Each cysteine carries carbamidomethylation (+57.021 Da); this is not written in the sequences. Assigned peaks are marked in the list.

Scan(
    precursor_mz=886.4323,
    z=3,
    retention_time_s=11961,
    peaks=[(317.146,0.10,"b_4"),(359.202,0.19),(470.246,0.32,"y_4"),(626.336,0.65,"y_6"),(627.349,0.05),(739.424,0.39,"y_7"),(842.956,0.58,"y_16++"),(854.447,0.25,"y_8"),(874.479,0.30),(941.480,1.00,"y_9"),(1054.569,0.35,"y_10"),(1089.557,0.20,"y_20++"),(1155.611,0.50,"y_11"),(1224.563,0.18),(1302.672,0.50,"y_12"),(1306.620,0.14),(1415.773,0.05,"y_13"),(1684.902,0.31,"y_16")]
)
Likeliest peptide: ASGTYDYSQPATLFTLSDIGVSAHR, probability 0.99
PTMs: none | Calculated monoisotopic mass: 2656.2769 Da | Precursor mass error: -0.7 ppm | Bond coverage: 12 of 24 | Protein: Alpha-2-macroglobulin (yfhM, Q88QC4) | Location: 267-291 | Taxon: Pseudomonas putida | Order not shown by the fragments: A1-T4, D6-Q9, P10-T12, G20-V21, S22-R25

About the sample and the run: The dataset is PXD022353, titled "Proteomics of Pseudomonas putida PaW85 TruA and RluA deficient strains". Organism of origin: Pseudomonas putida KT2440. Conditions of this sample: strain: PaW85 (KT2440 isogenic); material: whole cells; genotype: rluA deletion; medium: M9 glucose + casamino acids; time: mid-log phase. Protein digestion was performed with trypsin. MS instrument: LTQ Orbitrap XL.